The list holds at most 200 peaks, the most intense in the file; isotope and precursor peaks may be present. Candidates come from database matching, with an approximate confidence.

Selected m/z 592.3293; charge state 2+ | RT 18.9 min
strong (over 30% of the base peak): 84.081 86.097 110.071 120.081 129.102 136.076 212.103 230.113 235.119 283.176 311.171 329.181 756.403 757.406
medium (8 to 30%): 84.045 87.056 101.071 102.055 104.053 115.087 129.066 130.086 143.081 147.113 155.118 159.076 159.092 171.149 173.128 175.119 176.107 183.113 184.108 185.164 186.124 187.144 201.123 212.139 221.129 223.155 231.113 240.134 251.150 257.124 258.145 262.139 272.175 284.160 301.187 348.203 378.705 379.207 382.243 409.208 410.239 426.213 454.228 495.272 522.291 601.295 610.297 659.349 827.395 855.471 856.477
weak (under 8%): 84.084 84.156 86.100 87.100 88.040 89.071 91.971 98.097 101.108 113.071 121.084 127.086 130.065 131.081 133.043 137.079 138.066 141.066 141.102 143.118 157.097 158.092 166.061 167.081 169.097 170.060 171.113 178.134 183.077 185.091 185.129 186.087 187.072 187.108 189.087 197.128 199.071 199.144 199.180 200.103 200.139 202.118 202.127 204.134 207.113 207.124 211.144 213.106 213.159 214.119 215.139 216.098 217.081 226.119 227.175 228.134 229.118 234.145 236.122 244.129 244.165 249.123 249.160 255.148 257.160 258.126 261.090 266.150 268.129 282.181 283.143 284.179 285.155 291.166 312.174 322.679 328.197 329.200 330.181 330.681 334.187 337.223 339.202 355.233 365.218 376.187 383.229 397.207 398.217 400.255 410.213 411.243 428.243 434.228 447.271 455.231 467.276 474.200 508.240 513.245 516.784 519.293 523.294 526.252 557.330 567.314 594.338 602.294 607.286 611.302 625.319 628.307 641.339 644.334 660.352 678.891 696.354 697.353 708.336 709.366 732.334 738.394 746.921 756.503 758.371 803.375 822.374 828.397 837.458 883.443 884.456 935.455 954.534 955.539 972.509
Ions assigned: 147.113 (y_1); 262.139 (y_2); 409.208 (y_3); 522.291 (y_4); 659.349 (y_5); 756.403 (y_6); 378.705 (y_6++); 855.471 (y_7); 954.534 (y_8); 129.066 (b_2); 230.113 (b_3); 329.181 (b_4); 129.102 (y_1-H2O); 130.086 (y_1-NH3); 244.129 (y_2-H2O); 641.339 (y_5-H2O); 738.394 (y_6-H2O); 837.458 (y_7-H2O); 519.293 (y_9-H2O++); 212.103 (b_3-H2O); 311.171 (b_4-H2O); 410.239 (b_5-H2O); 322.679 (b_7-H2O++); 101.071 (a_2); 202.118 (a_3); 301.187 (a_4); 240.134 (GTV-H2O internal); 258.145 (GTV internal); 334.187 (VPH internal); 348.203 (PHL internal); 376.187 (LFD internal); 398.217 (HLF internal); 447.271 (VPHL internal); 495.272 (PHLF internal); 513.245 (HLFD internal); 610.297 (PHLFD internal); 84.081 (K-NH3 immonium); 86.097 (L/I immonium); 88.040 (D immonium); 101.108 (K immonium); 110.071 (H immonium); 120.081 (F immonium); 87.100 (L/I immonium iso1); 121.084 (F immonium iso1); 213.106 (b_3-H2O iso1); 312.174 (b_4-H2O iso1); 330.181 (b_4 iso1); 379.207 (y_6++ iso1); 410.213 (y_3 iso1); 411.243 (b_5-H2O iso1); 523.294 (y_4 iso1); 611.302 (PHLFD internal iso1); 660.352 (y_5 iso1); 757.406 (y_6 iso1); 856.477 (y_7 iso1); 955.539 (y_8 iso1)
Leading candidate: AGTVVPHLFDK - 0.99
Modified residues: none | Elemental formula: C55H86N14O15 | Intensity explained: 50% | Backbone bonds with an ion: 9 of 10 | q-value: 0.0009 | Precursor neutral mass: 1182.644 Da | Residues whose order the peaks leave open: A1-G2

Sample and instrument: Protein cleavage by trypsin. Measured on Q Exactive (HCD).